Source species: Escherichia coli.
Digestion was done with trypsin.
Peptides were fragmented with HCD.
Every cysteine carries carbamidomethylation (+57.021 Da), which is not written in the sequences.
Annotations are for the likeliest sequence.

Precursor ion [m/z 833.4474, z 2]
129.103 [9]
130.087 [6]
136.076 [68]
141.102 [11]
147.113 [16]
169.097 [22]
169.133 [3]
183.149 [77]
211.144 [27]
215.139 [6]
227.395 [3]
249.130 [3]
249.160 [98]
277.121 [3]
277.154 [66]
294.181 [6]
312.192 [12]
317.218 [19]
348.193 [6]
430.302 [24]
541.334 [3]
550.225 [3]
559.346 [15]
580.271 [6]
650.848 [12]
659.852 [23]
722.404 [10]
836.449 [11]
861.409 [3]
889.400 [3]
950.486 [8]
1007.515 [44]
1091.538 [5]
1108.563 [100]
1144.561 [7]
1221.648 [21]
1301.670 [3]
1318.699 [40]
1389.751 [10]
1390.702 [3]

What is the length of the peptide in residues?
Length: 15 residues.

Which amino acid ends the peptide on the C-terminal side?
K = lysine.

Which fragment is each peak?
147.113 -> y1, 317.218 -> y3, 430.302 -> y4, 559.346 -> y5, 722.404 -> y6, 836.449 -> y7, 950.486 -> y8, 1007.515 -> y9, 1108.563 -> y10, 1221.648 -> y11, 1318.699 -> y12, 659.852 -> y12^2, 277.154 -> b2, 348.193 -> b3, 129.103 -> y1-H2O, 130.087 -> y1-NH3, 541.334 -> y5-H2O, 1091.538 -> y10-NH3, 1301.670 -> y12-NH3, 650.848 -> y12-H2O^2, 249.160 -> a2, 141.102 -> int(AP-CO), 169.097 -> int(AP), 183.149 -> int(PI-CO), 211.144 -> int(PI), 215.139 -> int(IT), 294.181 -> int(PIT-H2O), 312.192 -> int(PIT), 136.076 -> Imm-Y

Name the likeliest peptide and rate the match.
YLAPITGNNYELGLK
Posterior probability: 99%

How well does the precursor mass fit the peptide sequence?
Calculated m/z: 833.4460; error: +1.7 ppm.

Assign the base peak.
The annotation at m/z 1108.563 is y10, which stands for the last 10 residues (TGNNYELGLK), charge 1+.